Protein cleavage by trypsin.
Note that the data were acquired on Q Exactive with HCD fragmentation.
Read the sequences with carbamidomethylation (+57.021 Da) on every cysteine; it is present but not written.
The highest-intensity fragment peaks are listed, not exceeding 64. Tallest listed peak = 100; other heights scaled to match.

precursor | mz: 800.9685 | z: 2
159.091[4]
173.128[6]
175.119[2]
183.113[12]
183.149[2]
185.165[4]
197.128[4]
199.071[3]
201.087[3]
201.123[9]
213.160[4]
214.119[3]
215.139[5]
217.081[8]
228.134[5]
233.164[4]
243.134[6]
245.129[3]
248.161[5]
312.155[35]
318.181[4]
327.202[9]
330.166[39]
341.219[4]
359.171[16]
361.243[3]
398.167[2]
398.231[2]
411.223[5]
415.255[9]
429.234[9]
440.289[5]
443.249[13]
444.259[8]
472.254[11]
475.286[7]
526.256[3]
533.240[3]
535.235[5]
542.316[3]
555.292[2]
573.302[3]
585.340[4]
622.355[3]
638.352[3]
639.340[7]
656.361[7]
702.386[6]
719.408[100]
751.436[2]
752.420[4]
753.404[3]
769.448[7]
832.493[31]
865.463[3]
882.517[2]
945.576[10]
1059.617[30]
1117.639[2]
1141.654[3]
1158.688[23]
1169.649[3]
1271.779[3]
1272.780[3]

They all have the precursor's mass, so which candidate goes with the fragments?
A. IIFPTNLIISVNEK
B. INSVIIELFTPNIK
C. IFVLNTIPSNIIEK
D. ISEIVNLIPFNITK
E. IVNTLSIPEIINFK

D - ISEIVNLIPFNITK. Looking at matched b and y ions, we get 0 for A, 5 for B, 0 for C, 16 for D and 2 for E.

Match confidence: 99%
Matched peaks: 248.16 y2; 361.24 y3; 475.29 y4; 622.36 y5; 719.41 y6; 832.49 y7; 945.58 y8; 1059.62 y9; 1158.69 y10; 1271.78 y11; 201.12 b2; 330.17 b3; 443.25 b4; 542.32 b5; 656.36 b6; 769.45 b7; 702.39 y6-NH3; 1141.65 y10-NH3; 183.11 b2-H2O; 312.16 b3-H2O; 638.35 b6-H2O; 639.34 b6-NH3; 751.44 b7-H2O; 752.42 b7-NH3; 173.13 a2; 415.26 a4; 185.17 internal IV-CO; 197.13 internal IT-H2O; 199.07 internal SE-H2O; 213.16 internal IV; 214.12 internal VN; 215.14 internal IT; 217.08 internal SE; 228.13 internal NL; 243.13 internal EI; 245.13 internal PF; 327.20 internal IVN; 341.22 internal NLI; 359.17 internal PFN; 429.23 internal SEIV; 440.29 internal IVNL; 472.25 internal IPFN; 573.30 internal PFNIT; 1272.78 y11 isotope